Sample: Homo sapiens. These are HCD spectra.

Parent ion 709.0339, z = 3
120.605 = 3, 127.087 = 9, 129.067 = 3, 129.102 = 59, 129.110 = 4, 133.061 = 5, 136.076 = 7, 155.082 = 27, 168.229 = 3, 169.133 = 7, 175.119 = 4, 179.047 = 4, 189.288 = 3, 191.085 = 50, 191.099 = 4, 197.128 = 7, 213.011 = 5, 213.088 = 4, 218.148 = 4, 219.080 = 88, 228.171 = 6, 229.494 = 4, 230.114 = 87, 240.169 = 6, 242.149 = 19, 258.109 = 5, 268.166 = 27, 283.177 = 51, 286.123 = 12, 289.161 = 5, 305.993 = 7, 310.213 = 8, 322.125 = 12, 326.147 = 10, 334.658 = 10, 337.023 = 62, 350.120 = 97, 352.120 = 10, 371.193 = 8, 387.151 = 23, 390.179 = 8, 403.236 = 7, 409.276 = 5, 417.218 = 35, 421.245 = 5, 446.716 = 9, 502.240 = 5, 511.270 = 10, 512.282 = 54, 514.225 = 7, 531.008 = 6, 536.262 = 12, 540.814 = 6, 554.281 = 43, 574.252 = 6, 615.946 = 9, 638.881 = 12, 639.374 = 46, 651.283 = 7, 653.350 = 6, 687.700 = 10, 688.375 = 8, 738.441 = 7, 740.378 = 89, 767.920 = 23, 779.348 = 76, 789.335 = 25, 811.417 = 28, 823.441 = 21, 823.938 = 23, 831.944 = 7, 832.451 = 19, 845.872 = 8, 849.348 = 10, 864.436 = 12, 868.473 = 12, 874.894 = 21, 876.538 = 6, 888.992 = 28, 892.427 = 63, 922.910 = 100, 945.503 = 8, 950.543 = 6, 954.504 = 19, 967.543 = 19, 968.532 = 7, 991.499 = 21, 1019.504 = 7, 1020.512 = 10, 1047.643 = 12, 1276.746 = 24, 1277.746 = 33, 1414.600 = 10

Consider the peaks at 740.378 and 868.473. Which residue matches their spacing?
Between the peaks lies a gap of 128.095, matching lysine (K), for which the residue mass is 128.095.

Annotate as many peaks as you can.
y1 +N 133.06 | y2 +P 230.11 | y5 +PGK 512.28 | y7 +PM 740.38 | y8 +K 868.47 | y9 +V 967.54 | y10^2 +I 540.81 | y12 +PV 1276.75 | y12^2 638.88 | y14^2 +EE 767.92 | y15^2 +Q 831.94 | b2 +M[Oxidation]A 219.08 | b3 +M 350.12 | b7 849.35 | y2-NH3 213.09 | y15-NH3^2 823.44 | y17-NH3^2 945.50 | b2-CH4SO 155.08 | b3-CH4SO 286.12 | a2 191.09 | a3 322.13 | precursor-CH4SO^3 687.70 | PGK internal 283.18 | PVI internal 310.21 | LQE internal 371.19 | QEE internal 387.15 | PMPGK internal 511.27 | y15-NH3^2 iso1 823.94 | y12 iso1 1277.75

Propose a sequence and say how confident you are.
#1 M[Oxidation]AMLQEEPVIVKPMPGKPN (90%)
#2 MAM[Oxidation]LQEEPVIVKPMPGKPN (10%)